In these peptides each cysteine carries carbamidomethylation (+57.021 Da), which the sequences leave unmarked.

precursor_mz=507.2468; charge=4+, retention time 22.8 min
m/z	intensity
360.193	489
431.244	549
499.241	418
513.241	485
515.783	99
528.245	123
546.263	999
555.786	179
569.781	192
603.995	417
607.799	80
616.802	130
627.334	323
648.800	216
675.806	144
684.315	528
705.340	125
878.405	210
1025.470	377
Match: KGKMCCLFINDLDAGAGR
Probability: 0.90
PTMs: only the fixed ones | Calculated mass: 2024.9594 Da | Error: -0.7 ppm | Explained intensity: 48% | Bonds covered: 5 of 17 | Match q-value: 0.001 | Precursor neutral mass: 2024.958 Da | Stretches of unproven order: K1-L7, N10-D11, D13-R18
Fragment assignments:
513.24	b8 2+
546.26	y6
569.78	b9 2+
675.81	b11-NH3 2+
684.32	b11 2+
878.41	b7
1025.47	b8

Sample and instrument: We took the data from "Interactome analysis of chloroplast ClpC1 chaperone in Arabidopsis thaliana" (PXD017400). The sample derives from Arabidopsis thaliana. Sample conditions: material: rosette leaf, StrepTactin affinity eluate. For digestion, trypsin was used. These spectra were measured on Q Exactive.